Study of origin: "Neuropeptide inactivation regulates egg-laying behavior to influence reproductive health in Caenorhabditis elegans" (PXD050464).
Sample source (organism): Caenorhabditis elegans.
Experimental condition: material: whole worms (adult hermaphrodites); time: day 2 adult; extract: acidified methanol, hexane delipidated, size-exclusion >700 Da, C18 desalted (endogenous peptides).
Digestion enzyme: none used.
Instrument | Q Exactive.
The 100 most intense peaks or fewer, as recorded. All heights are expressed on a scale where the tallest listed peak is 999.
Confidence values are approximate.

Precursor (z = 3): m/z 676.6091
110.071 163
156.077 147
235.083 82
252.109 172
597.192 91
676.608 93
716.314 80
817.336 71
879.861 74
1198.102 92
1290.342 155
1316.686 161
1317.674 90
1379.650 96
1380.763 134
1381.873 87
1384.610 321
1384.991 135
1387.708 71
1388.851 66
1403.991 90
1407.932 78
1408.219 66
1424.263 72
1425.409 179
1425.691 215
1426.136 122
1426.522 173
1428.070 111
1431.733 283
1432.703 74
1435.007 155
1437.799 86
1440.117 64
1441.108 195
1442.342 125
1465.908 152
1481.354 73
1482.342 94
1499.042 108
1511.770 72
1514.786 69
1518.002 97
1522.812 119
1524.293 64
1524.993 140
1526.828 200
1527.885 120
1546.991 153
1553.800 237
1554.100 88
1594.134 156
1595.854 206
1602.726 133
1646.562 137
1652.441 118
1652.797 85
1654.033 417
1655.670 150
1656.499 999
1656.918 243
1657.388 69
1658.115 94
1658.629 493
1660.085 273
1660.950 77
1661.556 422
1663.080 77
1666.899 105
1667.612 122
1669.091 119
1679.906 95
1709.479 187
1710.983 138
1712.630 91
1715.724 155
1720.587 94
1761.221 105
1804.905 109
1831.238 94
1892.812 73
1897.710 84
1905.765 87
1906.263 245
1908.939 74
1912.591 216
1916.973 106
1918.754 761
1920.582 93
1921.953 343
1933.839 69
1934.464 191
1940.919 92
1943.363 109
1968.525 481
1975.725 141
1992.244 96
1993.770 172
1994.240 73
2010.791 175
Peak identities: 156.077 = y1, 817.336 = y7, 716.314 = y13++, 252.109 = b2, 597.192 = b5, 879.861 = b16++, 235.083 = b2-NH3, 676.608 = prec+++, 110.071 = Imm-H
Ranking:
1) NHDDDPSDTTIDHTGHNH (90%)
Molecular formula: C80H114N28O35
Precursor mass error: +2.6 ppm
Intensity explained: 6%
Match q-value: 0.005
Protein: Filaggrin-like (CELE_F40F8.5, H2L2A2)
Observed mass: 2026.805 Da